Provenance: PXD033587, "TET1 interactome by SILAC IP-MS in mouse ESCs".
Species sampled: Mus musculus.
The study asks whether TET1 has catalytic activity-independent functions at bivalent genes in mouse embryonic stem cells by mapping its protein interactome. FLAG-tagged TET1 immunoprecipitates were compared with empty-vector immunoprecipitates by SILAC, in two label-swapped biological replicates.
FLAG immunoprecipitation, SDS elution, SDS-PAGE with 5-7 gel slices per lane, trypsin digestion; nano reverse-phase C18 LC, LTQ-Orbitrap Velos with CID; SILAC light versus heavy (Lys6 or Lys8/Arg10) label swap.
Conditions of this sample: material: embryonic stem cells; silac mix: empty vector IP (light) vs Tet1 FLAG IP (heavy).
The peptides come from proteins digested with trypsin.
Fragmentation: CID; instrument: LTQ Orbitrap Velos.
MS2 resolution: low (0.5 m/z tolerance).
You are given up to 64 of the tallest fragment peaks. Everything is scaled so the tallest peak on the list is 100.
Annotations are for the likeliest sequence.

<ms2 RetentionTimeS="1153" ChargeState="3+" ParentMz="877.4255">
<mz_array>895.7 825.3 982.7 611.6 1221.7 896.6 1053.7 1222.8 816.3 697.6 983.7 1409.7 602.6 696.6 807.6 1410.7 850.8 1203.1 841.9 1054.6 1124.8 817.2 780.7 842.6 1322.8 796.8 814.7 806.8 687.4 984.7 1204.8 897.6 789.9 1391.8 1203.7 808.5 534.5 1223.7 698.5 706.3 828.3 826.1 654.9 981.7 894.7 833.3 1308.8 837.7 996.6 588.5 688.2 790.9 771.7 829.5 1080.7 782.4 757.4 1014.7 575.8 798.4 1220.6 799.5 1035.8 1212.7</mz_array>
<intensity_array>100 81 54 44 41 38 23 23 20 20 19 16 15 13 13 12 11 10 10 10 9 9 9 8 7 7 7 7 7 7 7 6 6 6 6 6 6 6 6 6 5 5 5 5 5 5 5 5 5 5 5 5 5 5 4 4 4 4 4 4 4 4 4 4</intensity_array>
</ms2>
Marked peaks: y6 = 697.6, y8 = 895.7, y9 = 982.7, y10 = 1053.7, y11 = 1124.8, y13 = 1308.8, y13 2+ = 654.9, b13 = 1322.8, b17 2+ = 825.3, y10-H2O = 1035.8, b17-H2O 2+ = 816.3, b12-H2O 2+ or y12-H2O 2+ = 602.6, b12 2+ or y12 2+ = 611.6, b14-H2O 2+ or y14-H2O 2+ = 696.6, b16-H2O 2+ or y7-H2O = 780.7, y12 or b12 = 1221.7, y14 or b14 = 1409.7, y6 isotope = 698.5, y8 isotope = 896.6, y9 isotope = 983.7, y10 isotope = 1054.6
Sequences that fit:
* AK[Label:13C(6)15N(2)]PAAQSEEETATSPAASPTPQSAER[Label:13C(6)15N(4)]: 90%
Modified residues: a heavy SILAC label on K2 and a heavy SILAC label on R26
Formula: C95[13C]12H174N26[15N]6O44
Matched intensity: 66%
Cleavages seen: 6 of 25
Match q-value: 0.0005
Protein match: Eukaryotic translation initiation factor 3 subunit B (Eif3b, Q8JZQ9)
Organism: Mus musculus